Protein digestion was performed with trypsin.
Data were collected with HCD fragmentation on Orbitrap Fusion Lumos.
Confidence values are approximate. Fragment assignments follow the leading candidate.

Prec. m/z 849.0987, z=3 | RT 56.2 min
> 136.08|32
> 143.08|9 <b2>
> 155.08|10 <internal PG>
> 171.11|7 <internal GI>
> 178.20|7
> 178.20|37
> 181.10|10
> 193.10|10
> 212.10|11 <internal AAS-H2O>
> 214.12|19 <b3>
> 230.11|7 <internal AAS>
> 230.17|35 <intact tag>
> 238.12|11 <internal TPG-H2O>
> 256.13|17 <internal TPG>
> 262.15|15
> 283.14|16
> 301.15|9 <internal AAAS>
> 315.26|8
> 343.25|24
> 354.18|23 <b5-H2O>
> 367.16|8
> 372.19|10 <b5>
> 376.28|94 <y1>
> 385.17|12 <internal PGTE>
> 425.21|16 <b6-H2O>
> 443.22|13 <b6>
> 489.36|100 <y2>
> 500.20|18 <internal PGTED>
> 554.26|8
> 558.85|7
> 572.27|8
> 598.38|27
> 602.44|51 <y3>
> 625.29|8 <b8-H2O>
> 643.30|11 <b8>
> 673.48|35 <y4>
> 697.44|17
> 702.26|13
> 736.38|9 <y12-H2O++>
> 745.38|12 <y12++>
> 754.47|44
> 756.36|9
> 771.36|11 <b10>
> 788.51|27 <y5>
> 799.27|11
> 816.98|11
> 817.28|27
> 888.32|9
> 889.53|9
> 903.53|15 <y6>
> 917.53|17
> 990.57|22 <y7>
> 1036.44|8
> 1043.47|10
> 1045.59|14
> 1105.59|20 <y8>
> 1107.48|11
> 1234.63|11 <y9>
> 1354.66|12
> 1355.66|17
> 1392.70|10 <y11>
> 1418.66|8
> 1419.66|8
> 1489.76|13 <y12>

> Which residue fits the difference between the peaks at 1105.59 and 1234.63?
They sit 129.04 apart, and that matches glutamate (E) (residue mass 129.04).

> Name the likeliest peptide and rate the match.
AAAASAAEAGIATPGTEDSDDALLK[TMT6plex] 0.95

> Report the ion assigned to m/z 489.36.
mz=489.36; ion=y2; description=the last 2 residues (LK), charge 1+